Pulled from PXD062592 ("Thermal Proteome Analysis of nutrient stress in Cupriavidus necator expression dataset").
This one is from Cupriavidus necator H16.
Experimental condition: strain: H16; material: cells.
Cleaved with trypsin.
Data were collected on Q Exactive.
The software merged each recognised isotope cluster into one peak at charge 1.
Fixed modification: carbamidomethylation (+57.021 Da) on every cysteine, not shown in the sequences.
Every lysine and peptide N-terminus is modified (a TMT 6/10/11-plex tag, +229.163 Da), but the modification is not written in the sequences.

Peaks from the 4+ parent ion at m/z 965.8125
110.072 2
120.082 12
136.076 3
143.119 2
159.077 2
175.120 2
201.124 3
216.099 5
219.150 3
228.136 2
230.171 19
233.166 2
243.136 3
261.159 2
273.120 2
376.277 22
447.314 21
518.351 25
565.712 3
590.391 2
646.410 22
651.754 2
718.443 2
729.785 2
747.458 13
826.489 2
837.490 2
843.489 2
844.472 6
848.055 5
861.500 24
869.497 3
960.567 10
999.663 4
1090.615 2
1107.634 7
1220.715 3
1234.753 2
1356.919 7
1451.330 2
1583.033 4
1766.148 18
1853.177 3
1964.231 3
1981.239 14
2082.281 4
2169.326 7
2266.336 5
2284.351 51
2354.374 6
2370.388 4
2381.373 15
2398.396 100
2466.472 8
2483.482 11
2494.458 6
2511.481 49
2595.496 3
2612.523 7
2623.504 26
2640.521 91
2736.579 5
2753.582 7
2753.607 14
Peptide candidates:
1) ILKGEKPGAIASQTSDNLELFVNTGAAAK (near certain)
Mods: only the fixed ones | Chemical formula: C161[13C]16H295N39[15N]4O51 | Monoisotopic mass: 3859.2230 Da | Precursor error: -0.6 ppm | Intensity explained: 92% | Protein's organism: Cupriavidus necator | Observed mass: 3859.221 Da | Order not shown by the fragments: I1-E5, P7-I10, G25-A26
Identified fragments: 376.277: y1, 447.314: y2, 518.351: y3, 646.410: y5, 747.458: y6, 861.500: y7, 960.567: y8, 1107.634: y9, 1220.715: y10, 999.663: b5, 1356.919: b6, 848.055: b10^2, 565.712: b10^3, 1766.148: b11, 1853.177: b12, 1981.239: b13, 2082.281: b14, 2169.326: b15, 2284.351: b16, 2398.396: b17, 2511.481: b18, 2640.521: b19, 2753.607: b20, 843.489: y7-H2O, 844.472: y7-NH3, 1090.615: y9-NH3, 1964.231: b13-NH3, 2266.336: b16-H2O, 2381.373: b17-NH3, 2494.458: b18-NH3, 2623.504: b19-NH3, 2736.579: b20-NH3, 2370.388: a17, 2483.482: a18, 2612.523: a19, 159.077: int(AS), 216.099: int(SQ), 228.136: int(NL), 233.166: int(LF-CO), 243.136: int(LE), 261.159: int(LF), 273.120: int(NTG), 120.082: imm(F), 230.171: tag ion